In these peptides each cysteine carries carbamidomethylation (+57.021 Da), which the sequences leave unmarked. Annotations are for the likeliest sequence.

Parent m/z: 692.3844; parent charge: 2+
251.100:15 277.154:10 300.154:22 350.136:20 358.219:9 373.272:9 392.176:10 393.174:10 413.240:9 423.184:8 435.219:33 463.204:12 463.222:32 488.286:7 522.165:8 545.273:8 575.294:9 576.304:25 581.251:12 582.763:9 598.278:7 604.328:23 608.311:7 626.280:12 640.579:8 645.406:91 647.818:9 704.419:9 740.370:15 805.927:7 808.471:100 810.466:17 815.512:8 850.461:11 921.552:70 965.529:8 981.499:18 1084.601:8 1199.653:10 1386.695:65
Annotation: 645.406 -> y5, 808.471 -> y6 +Y, 921.552 -> y7 +L, 1084.601 -> y8 +Y, 1199.653 -> y9 +D, 300.154 -> b3 +IAD, 463.222 -> b4 +Y, 576.304 -> b5 +L, 277.154 -> internal YL, 350.136 -> internal ADY
Top candidate: IADYLYPLFIR
Est. probability: 99%
Other contenders: none
Modified residues: none
Formula: C69H102N14O16
Matched intensity: 50%
Backbone bonds with an ion: 5 of 10
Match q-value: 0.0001
Organism: Saccharomyces cerevisiae
Precursor neutral mass: 1382.754 Da

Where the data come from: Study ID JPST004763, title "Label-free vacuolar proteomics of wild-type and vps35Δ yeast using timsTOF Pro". The sample originates from Saccharomyces cerevisiae. enzyme=trypsin. The spectra were recorded on timsTOF Pro.